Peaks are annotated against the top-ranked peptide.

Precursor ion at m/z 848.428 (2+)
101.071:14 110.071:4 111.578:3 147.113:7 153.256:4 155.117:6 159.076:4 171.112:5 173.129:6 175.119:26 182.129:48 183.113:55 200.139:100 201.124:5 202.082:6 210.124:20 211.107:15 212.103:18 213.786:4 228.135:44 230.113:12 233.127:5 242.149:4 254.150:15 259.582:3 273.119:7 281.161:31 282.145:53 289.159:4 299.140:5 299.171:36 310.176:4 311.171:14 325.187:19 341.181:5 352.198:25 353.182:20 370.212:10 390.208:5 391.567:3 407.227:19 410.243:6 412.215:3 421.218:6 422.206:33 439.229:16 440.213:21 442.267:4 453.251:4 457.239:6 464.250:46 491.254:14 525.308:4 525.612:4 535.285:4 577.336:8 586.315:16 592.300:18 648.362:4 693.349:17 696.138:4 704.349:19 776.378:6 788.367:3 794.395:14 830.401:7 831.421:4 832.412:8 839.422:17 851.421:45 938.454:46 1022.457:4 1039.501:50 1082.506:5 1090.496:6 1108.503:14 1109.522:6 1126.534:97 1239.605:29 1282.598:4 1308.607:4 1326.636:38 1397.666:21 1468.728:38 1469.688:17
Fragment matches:
101.071  a1
159.076  internal AS
171.112  internal VA
173.129  internal SL-CO
175.119  y1
183.113  internal SL-H2O
200.139  a2
201.124  internal SL
210.124  b2-H2O
211.107  b2-NH3
212.103  internal AAS-H2O
228.135  b2
230.113  internal AAS
242.149  internal VAA
281.161  b3-H2O
282.145  b3-NH3
289.159  y2
299.171  b3
352.198  b4-H2O
353.182  b4-NH3
370.212  b4
390.208  y3
439.229  b5-H2O
440.213  b5-NH3
457.239  b5
491.254  y4
592.300  y5
693.349  y6
776.378  y7-H2O
794.395  y7
839.422  parent-H2O 2+
851.421  y8
938.454  y9
1022.457  y10-NH3
1039.501  y10
1108.503  y11-H2O
1109.522  y11-NH3
1126.534  y11
1239.605  y12
1326.636  y13
1397.666  y14
1468.728  y15
Top hit: QVAASLSTSGTTTTTNR (99%)
Mods: none | Molecular formula: C67H118N22O29 | Calculated monoisotopic mass: 1694.8435 Da | Explained intensity: 72% | Neutral mass: 1694.841 Da | Residues whose order the peaks leave open: Q1-V2

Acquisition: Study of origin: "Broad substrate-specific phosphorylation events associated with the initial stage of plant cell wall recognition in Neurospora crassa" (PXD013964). Species: Neurospora crassa. Sample conditions: strain: FGSC 2489; genotype: wild type; medium: Vogel's salts, pre-grown on 2% sucrose; treatment: glucomannodextrins; dose: 2 mM; time: 2 minute. Cleaved with trypsin. Run on Q Exactive.